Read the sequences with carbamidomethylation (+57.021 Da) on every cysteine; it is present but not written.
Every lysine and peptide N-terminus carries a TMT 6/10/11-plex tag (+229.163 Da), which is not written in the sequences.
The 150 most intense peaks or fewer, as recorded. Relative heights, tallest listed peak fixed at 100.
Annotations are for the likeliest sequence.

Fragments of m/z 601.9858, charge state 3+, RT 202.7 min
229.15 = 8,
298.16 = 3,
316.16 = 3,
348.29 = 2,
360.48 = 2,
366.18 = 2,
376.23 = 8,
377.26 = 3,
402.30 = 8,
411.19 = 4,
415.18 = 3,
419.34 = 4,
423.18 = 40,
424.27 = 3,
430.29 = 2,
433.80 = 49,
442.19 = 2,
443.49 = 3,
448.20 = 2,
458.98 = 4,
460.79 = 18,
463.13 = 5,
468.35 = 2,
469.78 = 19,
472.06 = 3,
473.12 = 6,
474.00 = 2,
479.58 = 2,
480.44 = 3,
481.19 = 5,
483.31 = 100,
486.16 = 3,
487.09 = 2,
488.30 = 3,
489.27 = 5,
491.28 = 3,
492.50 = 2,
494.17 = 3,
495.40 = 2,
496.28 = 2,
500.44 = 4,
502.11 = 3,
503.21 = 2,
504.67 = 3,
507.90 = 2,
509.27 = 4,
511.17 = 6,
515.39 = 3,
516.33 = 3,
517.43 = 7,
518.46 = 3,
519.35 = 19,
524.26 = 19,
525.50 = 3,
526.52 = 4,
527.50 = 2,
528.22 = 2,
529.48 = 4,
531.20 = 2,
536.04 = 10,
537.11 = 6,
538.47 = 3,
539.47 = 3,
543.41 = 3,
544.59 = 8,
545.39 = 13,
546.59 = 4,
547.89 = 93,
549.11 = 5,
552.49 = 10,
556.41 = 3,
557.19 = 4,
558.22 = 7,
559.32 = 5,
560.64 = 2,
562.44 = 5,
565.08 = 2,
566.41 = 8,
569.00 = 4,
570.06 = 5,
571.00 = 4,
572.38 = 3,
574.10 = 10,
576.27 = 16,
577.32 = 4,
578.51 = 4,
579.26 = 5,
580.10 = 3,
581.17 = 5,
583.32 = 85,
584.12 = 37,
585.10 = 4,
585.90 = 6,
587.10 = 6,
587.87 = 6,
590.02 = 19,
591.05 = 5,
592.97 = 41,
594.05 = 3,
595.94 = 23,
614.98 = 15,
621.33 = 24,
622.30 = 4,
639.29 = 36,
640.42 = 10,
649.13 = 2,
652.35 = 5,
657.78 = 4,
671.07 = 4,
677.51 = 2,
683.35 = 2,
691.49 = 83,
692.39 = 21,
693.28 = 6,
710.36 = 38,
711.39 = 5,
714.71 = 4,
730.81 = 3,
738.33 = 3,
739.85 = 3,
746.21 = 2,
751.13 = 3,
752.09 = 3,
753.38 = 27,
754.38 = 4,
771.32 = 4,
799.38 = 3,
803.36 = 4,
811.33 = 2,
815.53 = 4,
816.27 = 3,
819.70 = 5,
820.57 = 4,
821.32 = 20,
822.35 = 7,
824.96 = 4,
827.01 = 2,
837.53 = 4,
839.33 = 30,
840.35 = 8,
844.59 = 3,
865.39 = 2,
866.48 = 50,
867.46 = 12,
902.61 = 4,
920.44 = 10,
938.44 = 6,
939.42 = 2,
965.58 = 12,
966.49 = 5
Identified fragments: y4 at 423.18; y5 at 524.26; y6 at 639.29; y7 at 710.36; y8 at 839.33; y9 at 938.44; y9^2 at 469.78; b5 at 753.38; b6 at 866.48; b6^2 at 433.80; b7 at 965.58; b7^2 at 483.31; b8^2 at 547.89; b9^2 at 583.32; b11^2 at 691.49; y6-H2O at 621.33; y8-H2O at 821.32; y9-H2O at 920.44; y9-H2O^2 at 460.79; precursor-H2O^3 at 595.94; y4 iso1 at 424.27; y6-H2O iso1 at 622.30; y6 iso1 at 640.42; y7 iso1 at 711.39; b5 iso1 at 754.38; y8-H2O iso1 at 822.35; y8 iso1 at 840.35; b6 iso1 at 867.46; y9 iso1 at 939.42; b7 iso1 at 966.49
Shortlist:
#1 AFTGFIVEADTPGIH	firm, 99%
Modifications: only the fixed ones | Molecular formula: C81[13C]4H127N18[15N]O24 | Precursor mass error: -2.8 ppm | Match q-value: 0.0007 | Protein match: Medium-chain specific acyl-CoA dehydrogenase, mitochondrial (Acadm, P08503) | Protein positions: 218-232 | Protein's organism: Rattus norvegicus | Specificity: one end was not made by the enzyme | Order taken from the database: A1-F5, P12-H15

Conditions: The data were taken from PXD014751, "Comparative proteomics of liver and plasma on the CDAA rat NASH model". The sample material stems from Rattus norvegicus. Recorded for this sample: strain: Han Wistar (RjHan:WI); time: 12 weeks on diet; diet: CDAA and CSAA animals mixed in one TMT plex. Digested with trypsin. The peptide ions were fragmented by CID; the mass spectrometer was Orbitrap Fusion Lumos. MS2 resolution: low (0.5 m/z tolerance).